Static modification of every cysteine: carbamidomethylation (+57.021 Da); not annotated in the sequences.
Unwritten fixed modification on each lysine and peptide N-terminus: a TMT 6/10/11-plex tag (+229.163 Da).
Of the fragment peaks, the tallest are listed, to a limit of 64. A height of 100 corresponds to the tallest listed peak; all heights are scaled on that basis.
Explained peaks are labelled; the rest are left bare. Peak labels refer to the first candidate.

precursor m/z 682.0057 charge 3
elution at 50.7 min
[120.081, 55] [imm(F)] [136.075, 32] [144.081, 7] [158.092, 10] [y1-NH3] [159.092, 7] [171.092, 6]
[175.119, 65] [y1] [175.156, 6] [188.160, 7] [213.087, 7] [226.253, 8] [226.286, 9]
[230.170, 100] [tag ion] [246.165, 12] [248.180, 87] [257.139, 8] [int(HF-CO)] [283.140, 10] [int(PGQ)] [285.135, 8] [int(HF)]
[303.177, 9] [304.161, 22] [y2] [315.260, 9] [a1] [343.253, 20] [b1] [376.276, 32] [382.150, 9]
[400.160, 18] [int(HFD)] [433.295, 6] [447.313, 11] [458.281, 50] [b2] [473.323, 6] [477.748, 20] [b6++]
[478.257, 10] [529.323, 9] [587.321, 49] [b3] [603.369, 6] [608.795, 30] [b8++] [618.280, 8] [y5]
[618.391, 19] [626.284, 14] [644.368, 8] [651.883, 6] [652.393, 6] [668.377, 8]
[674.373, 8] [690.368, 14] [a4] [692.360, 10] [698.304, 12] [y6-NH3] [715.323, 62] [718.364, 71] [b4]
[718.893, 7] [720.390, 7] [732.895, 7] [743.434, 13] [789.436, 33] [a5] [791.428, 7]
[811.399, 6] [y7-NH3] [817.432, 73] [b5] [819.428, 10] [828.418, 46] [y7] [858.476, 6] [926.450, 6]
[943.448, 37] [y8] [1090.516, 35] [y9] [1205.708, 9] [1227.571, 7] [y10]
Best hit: IN[+0.9840]EMVHFDLPGQEER - very strong
Modifications: deamidation on N2
Molecular formula: C86[13C]4H139N22[15N]O29S
Precursor mass error: +0.9 ppm
Matched intensity: 62%
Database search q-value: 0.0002
Protein: ATPase family AAA domain-containing protein 3A (ATAD3A, Q9NVI7)
Position in protein: 467-481
Measured neutral mass: 2042.995 Da
Order taken from the database: L9-P10, G11-E13

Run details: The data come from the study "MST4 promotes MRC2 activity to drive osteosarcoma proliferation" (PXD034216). Sample origin: Homo sapiens. Conditions of this sample: strain: SaOS-2; material: osteosarcoma cells; tmt mix: MST4 overexpression and empty vector control, three replicates each. The protease used was trypsin. Precursors were fragmented using HCD; instrument: Orbitrap Fusion.